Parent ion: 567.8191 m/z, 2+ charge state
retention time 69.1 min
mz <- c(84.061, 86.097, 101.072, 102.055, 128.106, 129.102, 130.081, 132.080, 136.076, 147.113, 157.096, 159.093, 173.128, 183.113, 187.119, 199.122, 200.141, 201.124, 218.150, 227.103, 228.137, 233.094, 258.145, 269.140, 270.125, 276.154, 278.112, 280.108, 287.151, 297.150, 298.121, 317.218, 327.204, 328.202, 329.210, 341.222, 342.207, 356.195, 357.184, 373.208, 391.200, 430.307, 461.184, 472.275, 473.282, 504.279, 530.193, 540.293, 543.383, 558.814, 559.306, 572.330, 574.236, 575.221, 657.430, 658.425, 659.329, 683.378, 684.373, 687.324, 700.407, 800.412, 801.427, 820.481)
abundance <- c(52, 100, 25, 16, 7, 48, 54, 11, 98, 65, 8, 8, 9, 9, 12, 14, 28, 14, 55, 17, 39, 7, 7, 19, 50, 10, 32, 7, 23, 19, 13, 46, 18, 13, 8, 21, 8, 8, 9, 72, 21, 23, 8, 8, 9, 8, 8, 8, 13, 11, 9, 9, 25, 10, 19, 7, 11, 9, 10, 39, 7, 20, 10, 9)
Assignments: 147.113 is y1, 218.150 is y2, 317.218 is y3, 430.307 is y4, 543.383 is y5, 657.430 is y6, 820.481 is y7, 129.102 is y1-H2O, 200.141 is y2-H2O, 201.124 is y2-NH3, 298.121 is b2-NH3, 461.184 is b3-NH3, 574.236 is b4-H2O, 575.221 is b4-NH3, 687.324 is b5-H2O, 800.412 is b6-H2O, 101.072 is a1, 287.151 is a2, 558.814 is parent-H2O²⁺, 559.306 is parent-NH3²⁺, 278.112 is internal YN, 391.200 is internal YNI, 504.279 is internal YNII, 86.097 is imm. L/I, 136.076 is imm. Y, 159.093 is imm. W
Leading candidate: QWYNIIVAK
Assignment confidence: 99%
Modifications: none; Formula: C55H83N13O13; Mass error: +0.3 ppm; Bonds covered: 7 of 8; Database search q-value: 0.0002; Protein's organism: Streptococcus pneumoniae; Neutral mass: 1133.624 Da; Stretches of unproven order: Q1-W2

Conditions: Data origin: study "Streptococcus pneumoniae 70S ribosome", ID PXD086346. Origin (species): Streptococcus pneumoniae TIGR4. Protein cleavage by trypsin. The spectra were recorded on Q Exactive HF.